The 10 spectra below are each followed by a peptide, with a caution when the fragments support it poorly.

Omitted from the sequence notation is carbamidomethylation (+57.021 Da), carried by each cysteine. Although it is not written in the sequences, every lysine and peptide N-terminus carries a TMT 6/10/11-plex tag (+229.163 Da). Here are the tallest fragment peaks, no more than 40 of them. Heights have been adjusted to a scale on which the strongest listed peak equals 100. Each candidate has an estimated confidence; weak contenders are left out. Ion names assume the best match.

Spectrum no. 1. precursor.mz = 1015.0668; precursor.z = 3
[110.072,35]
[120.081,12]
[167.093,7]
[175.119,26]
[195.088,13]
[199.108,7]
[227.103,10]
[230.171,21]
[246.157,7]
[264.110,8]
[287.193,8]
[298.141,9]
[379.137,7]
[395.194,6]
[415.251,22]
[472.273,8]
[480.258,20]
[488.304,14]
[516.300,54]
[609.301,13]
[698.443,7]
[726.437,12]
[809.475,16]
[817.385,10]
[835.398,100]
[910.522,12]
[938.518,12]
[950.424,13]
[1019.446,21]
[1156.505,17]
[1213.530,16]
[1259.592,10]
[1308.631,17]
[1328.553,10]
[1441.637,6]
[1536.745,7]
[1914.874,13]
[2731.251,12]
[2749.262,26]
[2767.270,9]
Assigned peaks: 175.119 -> y1 +R, 246.157 -> y2 +A, 480.258 -> y4 +SF, 609.301 -> y5 +E, 835.398 -> y7 +PE, 950.424 -> y8 +D, 287.193 -> b1 +G, 415.251 -> b2 +Q, 516.300 -> b3 +T, 726.437 -> b5 +PL, 817.385 -> y7-H2O, 1156.505 -> y10-H3PO4, 1213.530 -> y11-H3PO4, 1328.553 -> y12-H3PO4, 1441.637 -> y13-H3PO4, 809.475 -> b6-H3PO4, 938.518 -> b7-H3PO4, 488.304 -> a3, 698.443 -> a5, 167.093 -> int(GH-CO), 195.088 -> int(GH), 199.108 -> int(TP), 227.103 -> int(PE), 110.072 -> imm(H), 120.081 -> imm(F), 230.171 -> whole tag
Call: GQTPLT(+79.97)EGS(+79.97)EDLDGHS(+79.97)DPEESFAR
P(correct): 0.95

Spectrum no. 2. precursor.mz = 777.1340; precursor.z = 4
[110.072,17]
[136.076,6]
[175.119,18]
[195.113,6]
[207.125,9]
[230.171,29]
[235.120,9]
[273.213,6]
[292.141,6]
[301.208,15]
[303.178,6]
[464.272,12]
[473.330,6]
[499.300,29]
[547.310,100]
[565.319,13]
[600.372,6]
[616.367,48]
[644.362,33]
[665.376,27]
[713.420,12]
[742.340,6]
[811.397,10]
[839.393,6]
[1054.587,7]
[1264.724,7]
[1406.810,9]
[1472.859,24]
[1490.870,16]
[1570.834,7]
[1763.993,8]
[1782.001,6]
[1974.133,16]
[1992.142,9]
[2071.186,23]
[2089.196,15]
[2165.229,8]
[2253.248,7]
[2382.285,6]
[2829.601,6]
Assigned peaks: 175.119 -> y1 +R, 303.178 -> y2 +Q, 499.300 -> y4 +PV, 301.208 -> b1 +A, 464.272 -> b2 +Y, 742.340 -> b4 +T(+79.97)P, 839.393 -> b5 +P, 665.376 -> y6-H3PO4, 1570.834 -> y12-H3PO4, 547.310 -> b3-H3PO4, 644.362 -> b4-H3PO4, 273.213 -> a1, 811.397 -> a5, 195.113 -> int(PP), 207.125 -> int(PH-CO), 235.120 -> int(PH), 292.141 -> int(GPH), 110.072 -> imm(H), 136.076 -> imm(Y), 230.171 -> whole tag
Call: AYT(+79.97)PPPPLGPHPNLGKS(+79.97)PS(+79.97)PVQR
P(correct): 0.85

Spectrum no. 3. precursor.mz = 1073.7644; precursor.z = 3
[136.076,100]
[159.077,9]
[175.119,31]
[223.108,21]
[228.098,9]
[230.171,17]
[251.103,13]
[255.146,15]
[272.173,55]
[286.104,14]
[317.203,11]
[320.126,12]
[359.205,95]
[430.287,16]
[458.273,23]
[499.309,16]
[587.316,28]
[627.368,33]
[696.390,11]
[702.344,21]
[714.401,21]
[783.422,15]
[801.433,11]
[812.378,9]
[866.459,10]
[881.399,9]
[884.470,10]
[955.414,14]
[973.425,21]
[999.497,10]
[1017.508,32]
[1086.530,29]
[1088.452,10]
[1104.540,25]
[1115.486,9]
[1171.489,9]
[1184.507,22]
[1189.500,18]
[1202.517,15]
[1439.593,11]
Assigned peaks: 175.119 -> y1 +R, 272.173 -> y2 +P, 359.205 -> y3 +S, 458.273 -> y4 +V, 587.316 -> y5 +E, 702.344 -> y6 +D, 317.203 -> b1 +S, 430.287 -> b2 +I, 812.378 -> b5 +S(+79.97)QS, 1115.486 -> b8 +STD, 1202.517 -> b9 +S, 255.146 -> y2-NH3, 973.425 -> y9-H3PO4, 1088.452 -> y10-H3PO4, 1189.500 -> y11-H3PO4, 1439.593 -> y13-H3PO4, 499.309 -> b3-H3PO4, 627.368 -> b4-H3PO4, 714.401 -> b5-H3PO4, 801.433 -> b6-H3PO4, 881.399 -> b6-H2O, 1017.508 -> b8-H3PO4, 1104.540 -> b9-H3PO4, 1184.507 -> b9-H2O, 159.077 -> int(SA), 223.108 -> int(SY-CO), 251.103 -> int(SY), 136.076 -> imm(Y), 230.171 -> whole tag
Call: SIS(+79.97)QSSTDSYSSAASYTDSS(+79.97)DDEVSPR with an M+1 precursor
P(correct): 0.45
Lower-ranked matches: SIS(+79.97)QSSTDSYSSAASYTDS(+79.97)SDDEVSPR with an M+1 precursor [0.45]

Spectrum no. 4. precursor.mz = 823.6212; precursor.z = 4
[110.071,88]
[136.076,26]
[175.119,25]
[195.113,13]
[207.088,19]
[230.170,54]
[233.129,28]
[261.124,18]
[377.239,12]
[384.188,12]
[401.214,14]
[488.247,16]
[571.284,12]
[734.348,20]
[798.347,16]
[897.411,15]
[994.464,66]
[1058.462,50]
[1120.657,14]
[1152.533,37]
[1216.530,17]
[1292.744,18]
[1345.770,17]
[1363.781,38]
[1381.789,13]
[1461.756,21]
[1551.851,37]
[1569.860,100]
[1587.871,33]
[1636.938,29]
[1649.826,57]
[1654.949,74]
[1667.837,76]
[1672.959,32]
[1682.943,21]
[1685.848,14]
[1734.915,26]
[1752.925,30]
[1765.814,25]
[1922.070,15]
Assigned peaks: 175.119 -> y1 +R, 401.214 -> y3 +PE, 488.247 -> y4 +S, 798.347 -> y6 +YM(+15.99), 1058.462 -> y8 +PY, 1216.530 -> y10 +GT, 377.239 -> b1 +F, 384.188 -> y3-NH3, 571.284 -> y5-CH4SO, 734.348 -> y6-CH4SO, 897.411 -> y7-CH4SO, 994.464 -> y8-CH4SO, 1152.533 -> y10-CH4SO, 1461.756 -> b9-H3PO4, 1765.814 -> b11-H3PO4, 110.071 -> imm(H), 136.076 -> imm(Y), 230.170 -> whole tag
Call: FFS(+79.97)S(+79.97)KTTAAHS(+79.97)LVGTPYYM(+15.99)SPER
P(correct): 0.15
Lower-ranked matches: FFS(+79.97)SKTT(+79.97)AAHS(+79.97)LVGTPYYM(+15.99)SPER [0.15]; FFS(+79.97)SKT(+79.97)TAAHS(+79.97)LVGTPYYM(+15.99)SPER [0.15]; FFSS(+79.97)KTT(+79.97)AAHS(+79.97)LVGTPYYM(+15.99)SPER [0.10]

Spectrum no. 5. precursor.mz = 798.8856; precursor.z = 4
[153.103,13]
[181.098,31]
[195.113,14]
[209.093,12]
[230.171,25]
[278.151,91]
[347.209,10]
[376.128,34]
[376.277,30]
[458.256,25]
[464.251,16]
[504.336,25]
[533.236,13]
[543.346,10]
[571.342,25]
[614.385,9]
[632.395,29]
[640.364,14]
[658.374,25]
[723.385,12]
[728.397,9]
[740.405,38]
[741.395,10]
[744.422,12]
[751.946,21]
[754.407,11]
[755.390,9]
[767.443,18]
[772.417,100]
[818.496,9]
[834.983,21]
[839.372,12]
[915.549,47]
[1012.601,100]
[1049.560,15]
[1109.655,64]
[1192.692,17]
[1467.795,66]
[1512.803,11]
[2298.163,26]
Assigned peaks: 376.277 -> y1 +K, 504.336 -> y2 +Q, 632.395 -> y3 +Q, 818.496 -> y5 +SV, 915.549 -> y6 +P, 1012.601 -> y7 +P, 1109.655 -> y8 +P, 458.256 -> b2 +NN, 571.342 -> b3 +L, 658.374 -> b4 +S, 772.417 -> b5 +N, 614.385 -> y3-H2O, 1192.692 -> y9-H3PO4, 640.364 -> b4-H2O, 754.407 -> b5-H2O, 755.390 -> b5-NH3, 1049.560 -> b8-H3PO4, 543.346 -> a3, 744.422 -> a5, 195.113 -> int(PP), 376.128 -> int(PPT(+79.97)), 230.171 -> whole tag
Call: NNLSNPPT(+79.97)PPSS(+79.97)LPPT(+79.97)PPPSVQQK
P(correct): 0.45
Lower-ranked matches: NNLSNPPT(+79.97)PPS(+79.97)SLPPT(+79.97)PPPSVQQK [0.40]; NNLSNPPT(+79.97)PPS(+79.97)S(+79.97)LPPTPPPSVQQK [0.05]

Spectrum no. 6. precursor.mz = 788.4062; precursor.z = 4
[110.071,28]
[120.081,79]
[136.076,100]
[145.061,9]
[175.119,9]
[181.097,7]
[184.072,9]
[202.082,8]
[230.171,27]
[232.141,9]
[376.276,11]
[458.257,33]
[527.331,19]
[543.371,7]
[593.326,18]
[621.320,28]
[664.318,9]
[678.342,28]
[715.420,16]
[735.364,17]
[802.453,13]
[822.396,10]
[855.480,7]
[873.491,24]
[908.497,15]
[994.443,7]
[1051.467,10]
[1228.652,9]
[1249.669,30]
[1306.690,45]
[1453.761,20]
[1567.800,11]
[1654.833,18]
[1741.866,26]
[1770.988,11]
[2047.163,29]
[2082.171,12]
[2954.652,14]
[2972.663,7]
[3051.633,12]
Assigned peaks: 175.119 -> y1 +R, 232.141 -> y2 +G, 527.331 -> y5 +PVV, 822.396 -> y7 +QS(+79.97), 543.371 -> b3 +SLL, 715.420 -> b5 +GD, 802.453 -> b6 +S, 873.491 -> b7 +A, 908.497 -> y9-H3PO4, 855.480 -> b7-H2O, 2047.163 -> b16-H3PO4, 110.071 -> imm(H), 230.171 -> whole tag
Call: SLLGDSAPTLHLN(+0.98)KGT(+79.97)PSQS(+79.97)PVVGR
P(correct): 0.75
Lower-ranked matches: SLLGDSAPTLHLNKGT(+79.97)PSQS(+79.97)PVVGR with an M+1 precursor [0.10]

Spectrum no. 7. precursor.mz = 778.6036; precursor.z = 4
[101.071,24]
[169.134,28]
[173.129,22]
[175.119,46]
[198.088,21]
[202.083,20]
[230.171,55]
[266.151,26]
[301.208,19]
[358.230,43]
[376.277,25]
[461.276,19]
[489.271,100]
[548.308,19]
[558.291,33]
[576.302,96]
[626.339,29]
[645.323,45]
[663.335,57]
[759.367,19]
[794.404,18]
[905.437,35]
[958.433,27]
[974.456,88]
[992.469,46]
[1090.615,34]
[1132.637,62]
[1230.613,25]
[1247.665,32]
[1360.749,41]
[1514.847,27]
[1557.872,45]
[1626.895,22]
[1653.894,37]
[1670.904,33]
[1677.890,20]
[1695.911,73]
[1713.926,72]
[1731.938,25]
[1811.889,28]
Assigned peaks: 175.119 -> y1 +R, 301.208 -> b1 +A, 358.230 -> b2 +G, 489.271 -> b3 +M, 576.302 -> b4 +S, 663.335 -> b5 +S, 905.437 -> b7 +NQ, 992.469 -> b8 +S, 626.339 -> y5-H3PO4, 1230.613 -> y10-H3PO4, 558.291 -> b4-H2O, 645.323 -> b5-H2O, 759.367 -> b6-H2O, 974.456 -> b8-H2O, 461.276 -> a3, 548.308 -> a4, 202.083 -> int(SN), 101.071 -> imm(Q), 230.171 -> whole tag
Call: AGMSSNQSISS(+79.97)PVLDAVPRT(+79.97)PS(+79.97)RER
P(correct): 0.55
Lower-ranked matches: AGMSSNQSIS(+79.97)SPVLDAVPRT(+79.97)PS(+79.97)RER [0.25]; AGMSSNQSIS(+79.97)S(+79.97)PVLDAVPRTPS(+79.97)RER [0.05]

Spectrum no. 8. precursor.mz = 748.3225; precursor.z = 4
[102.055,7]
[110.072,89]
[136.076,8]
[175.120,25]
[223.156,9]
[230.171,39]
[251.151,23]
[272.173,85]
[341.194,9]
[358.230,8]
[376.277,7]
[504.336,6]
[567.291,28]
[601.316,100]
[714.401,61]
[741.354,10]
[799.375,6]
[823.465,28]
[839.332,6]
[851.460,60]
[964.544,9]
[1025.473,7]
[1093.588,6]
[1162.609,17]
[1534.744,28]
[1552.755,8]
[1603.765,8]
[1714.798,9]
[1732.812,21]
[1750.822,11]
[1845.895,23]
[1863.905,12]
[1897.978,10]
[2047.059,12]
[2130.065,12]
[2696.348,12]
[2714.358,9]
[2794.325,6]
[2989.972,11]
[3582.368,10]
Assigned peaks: 175.120 -> y1 +R, 272.173 -> y2 +P, 358.230 -> b1 +Q, 601.316 -> b3 +QD, 714.401 -> b4 +L, 851.460 -> b5 +H, 964.544 -> b6 +L, 1093.588 -> b7 +E, 341.194 -> y3-H3PO4, 567.291 -> y5-H3PO4, 1162.609 -> b8-H3PO4, 1897.978 -> b14-H3PO4, 823.465 -> a5, 223.156 -> int(LH-CO), 251.151 -> int(LH), 102.055 -> imm(E), 110.072 -> imm(H), 136.076 -> imm(Y), 230.171 -> whole tag
Call: QQDLHLES(+79.97)PQRQPEYS(+79.97)PES(+79.97)PR
P(correct): 0.65
Lower-ranked matches: QQDLHLES(+79.97)PQRQPEY(+79.97)SPES(+79.97)PR [0.20]; QQDLHLESPQRQPEY(+79.97)S(+79.97)PES(+79.97)PR [0.10]

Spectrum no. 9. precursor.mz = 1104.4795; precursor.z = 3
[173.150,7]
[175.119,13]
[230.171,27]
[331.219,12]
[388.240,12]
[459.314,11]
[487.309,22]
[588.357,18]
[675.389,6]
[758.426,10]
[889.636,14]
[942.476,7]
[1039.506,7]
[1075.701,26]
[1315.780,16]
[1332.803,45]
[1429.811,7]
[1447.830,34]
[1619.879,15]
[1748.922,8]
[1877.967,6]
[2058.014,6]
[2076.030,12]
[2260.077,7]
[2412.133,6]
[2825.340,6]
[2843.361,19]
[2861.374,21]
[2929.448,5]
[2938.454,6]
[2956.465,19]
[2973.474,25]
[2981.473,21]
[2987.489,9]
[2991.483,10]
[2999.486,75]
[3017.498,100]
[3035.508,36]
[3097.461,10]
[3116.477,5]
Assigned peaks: 175.119 -> y1 +R, 889.636 -> y3 +KK, 1075.701 -> y5 +GE, 1332.803 -> y7 +QE, 1447.830 -> y8 +D, 1619.879 -> y10 +GD, 1748.922 -> y11 +E, 1877.967 -> y12 +E, 331.219 -> b1 +T, 388.240 -> b2 +G, 487.309 -> b3 +V, 588.357 -> b4 +T, 675.389 -> b5 +S, 1315.780 -> y7-NH3, 1429.811 -> y8-H2O, 2076.030 -> y14-H3PO4, 758.426 -> b6-H3PO4, 459.314 -> a3, 230.171 -> whole tag
Call: TGVTST(+79.97)S(+79.97)DS(+79.97)EEEGDDQEGEKKR
P(correct): 0.95

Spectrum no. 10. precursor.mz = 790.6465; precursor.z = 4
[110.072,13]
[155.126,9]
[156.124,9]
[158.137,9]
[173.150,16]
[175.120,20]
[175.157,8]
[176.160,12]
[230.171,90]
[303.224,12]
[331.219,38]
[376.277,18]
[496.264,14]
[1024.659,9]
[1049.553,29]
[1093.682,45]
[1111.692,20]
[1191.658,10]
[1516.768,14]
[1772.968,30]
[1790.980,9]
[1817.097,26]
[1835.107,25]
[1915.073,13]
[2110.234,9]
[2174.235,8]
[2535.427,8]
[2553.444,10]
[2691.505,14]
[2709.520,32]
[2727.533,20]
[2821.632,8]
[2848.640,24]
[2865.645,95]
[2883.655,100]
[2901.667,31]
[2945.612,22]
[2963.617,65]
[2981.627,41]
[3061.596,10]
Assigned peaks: 175.120 -> y1 +R, 496.264 -> y4 +PHS, 1049.553 -> y9, 331.219 -> b1 +T, 1772.968 -> y14-H3PO4, 1024.659 -> b6-H3PO4, 1191.658 -> b7-H3PO4, 303.224 -> a1, 110.072 -> imm(H), 230.171 -> whole tag
Call: TPS(+79.97)VAKS(+79.97)PEAKS(+79.97)PLQSQPHSR
P(correct): 0.80

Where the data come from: The specimen is from Homo sapiens. Peptides were produced with trypsin as the protease. Analysis was carried out on Q Exactive HF-X. Where isotope peaks gave a fragment's charge, it was converted to its singly charged m/z.